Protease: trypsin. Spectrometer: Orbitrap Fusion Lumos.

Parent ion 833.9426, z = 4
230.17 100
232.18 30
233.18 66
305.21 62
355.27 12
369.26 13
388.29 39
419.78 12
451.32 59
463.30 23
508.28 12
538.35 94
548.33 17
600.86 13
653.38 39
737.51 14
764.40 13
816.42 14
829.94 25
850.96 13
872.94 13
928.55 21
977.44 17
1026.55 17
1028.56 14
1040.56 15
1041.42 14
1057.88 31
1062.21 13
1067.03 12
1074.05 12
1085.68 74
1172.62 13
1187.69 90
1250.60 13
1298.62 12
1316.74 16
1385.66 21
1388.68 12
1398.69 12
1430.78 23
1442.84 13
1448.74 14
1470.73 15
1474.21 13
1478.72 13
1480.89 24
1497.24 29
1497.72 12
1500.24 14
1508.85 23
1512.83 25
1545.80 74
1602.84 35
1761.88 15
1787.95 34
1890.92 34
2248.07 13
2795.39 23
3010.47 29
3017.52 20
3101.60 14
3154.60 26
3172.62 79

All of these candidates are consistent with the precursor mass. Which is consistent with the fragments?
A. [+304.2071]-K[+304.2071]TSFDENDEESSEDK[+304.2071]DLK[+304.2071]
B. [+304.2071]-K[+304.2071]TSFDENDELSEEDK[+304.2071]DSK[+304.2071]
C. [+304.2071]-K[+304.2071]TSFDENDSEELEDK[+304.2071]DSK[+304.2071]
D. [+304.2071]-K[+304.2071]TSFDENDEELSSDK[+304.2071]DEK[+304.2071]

[+304.2071]-K[+304.2071]TSFDENDSEELEDK[+304.2071]DSK[+304.2071] (C).

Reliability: 99%
What each peak is: whole tag at 305.21, b1²⁺ at 369.26, b2²⁺ at 419.78, y1 at 451.32, b3²⁺ at 463.30, y2 at 538.35, internal DK[+304.2071] at 548.33, y5²⁺ at 600.86, y3 at 653.38, b1 at 737.51, b8-H2O²⁺ at 764.40, y9²⁺ at 850.96, b10-NH3²⁺ at 872.94, b13²⁺ at 1067.03, y4 at 1085.68, b5 at 1187.69, y17²⁺ at 1298.62, b6 at 1316.74, b7 at 1430.78, y7 at 1442.84, b8 at 1545.80, b10 at 1761.88, y10 at 1787.95, b11 at 1890.92, b14 at 2248.07, b16 at 2795.39